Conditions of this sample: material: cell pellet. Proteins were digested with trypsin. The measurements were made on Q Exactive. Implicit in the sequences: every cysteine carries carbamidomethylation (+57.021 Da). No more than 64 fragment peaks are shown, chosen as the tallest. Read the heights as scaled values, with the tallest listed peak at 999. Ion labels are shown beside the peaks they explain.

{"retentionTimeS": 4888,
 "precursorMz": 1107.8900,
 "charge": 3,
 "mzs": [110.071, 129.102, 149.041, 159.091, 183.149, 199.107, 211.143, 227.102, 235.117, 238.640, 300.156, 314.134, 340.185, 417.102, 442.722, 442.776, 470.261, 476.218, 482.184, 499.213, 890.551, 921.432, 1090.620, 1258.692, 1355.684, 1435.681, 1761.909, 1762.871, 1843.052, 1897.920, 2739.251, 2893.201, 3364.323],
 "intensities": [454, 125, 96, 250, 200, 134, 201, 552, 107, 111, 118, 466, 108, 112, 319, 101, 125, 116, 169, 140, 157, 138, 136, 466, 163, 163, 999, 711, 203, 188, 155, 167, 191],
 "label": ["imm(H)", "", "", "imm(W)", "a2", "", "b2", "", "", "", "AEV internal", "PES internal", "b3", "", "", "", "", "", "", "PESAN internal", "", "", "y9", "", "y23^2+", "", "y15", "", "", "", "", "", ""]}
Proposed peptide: IPESANPLDNSWVHPENYPAAEVIYQIVR
Confidence in the match: 0.90
Chemical formula: C151H225N39O46
Source protein: Competence protein ComEA helix-hairpin-helix repeat region (HMPREF9195_00859, A0AA87NN62)
Position in protein: 557-585
Measured neutral mass: 3320.648 Da
Order taken from the database: I1-P2, S4-N6, P7-H14, P15-A20, A21-R29